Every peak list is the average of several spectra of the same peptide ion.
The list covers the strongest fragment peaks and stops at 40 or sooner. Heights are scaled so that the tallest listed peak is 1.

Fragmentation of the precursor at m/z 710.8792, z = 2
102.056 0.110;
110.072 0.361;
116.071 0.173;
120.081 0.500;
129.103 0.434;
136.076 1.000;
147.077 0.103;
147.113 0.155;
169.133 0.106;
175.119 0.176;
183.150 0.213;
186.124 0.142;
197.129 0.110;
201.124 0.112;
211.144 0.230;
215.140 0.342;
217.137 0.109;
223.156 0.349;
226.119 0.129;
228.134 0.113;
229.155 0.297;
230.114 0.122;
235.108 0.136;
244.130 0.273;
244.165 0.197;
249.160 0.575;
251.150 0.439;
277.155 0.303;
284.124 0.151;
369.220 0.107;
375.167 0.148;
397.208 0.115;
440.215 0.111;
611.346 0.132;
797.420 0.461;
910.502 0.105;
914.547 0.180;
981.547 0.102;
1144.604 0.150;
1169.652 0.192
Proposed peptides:
- YLYALPYNLYK [almost certain, 99%]
Calculated mass: 1419.7438 Da
Protein match: Acetate kinase (ackA, P0A6A3)
Location: 162-172
Order not shown by the fragments: Y1-L2, P6-Y10
Peak labels: 129.103: y1-H2O, 136.076: immonium Y, 147.113: y1, 249.160: a2, 277.155: b2, 375.167: PYN internal, 440.215: b3, 797.420: y6, 910.502: y7, 981.547: y8, 1144.604: y9

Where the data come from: The biological material was derived from Escherichia coli. Precursors were fragmented using HCD.